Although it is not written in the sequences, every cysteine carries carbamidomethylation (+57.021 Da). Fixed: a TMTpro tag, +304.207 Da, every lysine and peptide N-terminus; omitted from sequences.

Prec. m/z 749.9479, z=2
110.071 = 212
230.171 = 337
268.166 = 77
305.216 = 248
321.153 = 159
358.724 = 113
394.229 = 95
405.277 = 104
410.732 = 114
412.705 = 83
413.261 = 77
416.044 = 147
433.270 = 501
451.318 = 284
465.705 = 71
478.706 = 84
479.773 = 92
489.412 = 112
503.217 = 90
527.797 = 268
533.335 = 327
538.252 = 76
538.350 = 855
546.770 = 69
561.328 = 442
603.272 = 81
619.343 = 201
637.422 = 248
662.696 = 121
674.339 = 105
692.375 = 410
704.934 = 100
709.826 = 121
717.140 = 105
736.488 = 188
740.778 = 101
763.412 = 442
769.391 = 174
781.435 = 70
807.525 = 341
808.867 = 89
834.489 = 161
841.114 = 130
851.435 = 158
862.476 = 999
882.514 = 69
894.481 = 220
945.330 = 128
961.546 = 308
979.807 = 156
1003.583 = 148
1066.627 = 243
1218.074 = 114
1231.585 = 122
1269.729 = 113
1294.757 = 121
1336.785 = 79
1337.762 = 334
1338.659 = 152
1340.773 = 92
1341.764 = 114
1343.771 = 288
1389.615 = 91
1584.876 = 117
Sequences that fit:
- QQMAVVSK [firm, 99%]
Mods: only the fixed ones
Mass error: -1.5 ppm
Matched intensity: 48%
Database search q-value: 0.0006
Source protein: Aminomethyltransferase, mitochondrial (AMT, P48728)
Residues: 384-391
Annotation: 305.216 is intact tag; 405.277 is a1; 433.270 is b1; 451.318 is y1; 533.335 is a2; 538.350 is y2; 561.328 is b2; 637.422 is y3; 692.375 is b3; 736.488 is y4; 763.412 is b4; 807.525 is y5; 862.476 is b5; 961.546 is b6; 1066.627 is y7

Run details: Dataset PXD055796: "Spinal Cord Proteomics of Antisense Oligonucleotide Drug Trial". This one is from Homo sapiens. The protease here was trypsin. Spectra were recorded on Orbitrap Astral using HCD fragmentation.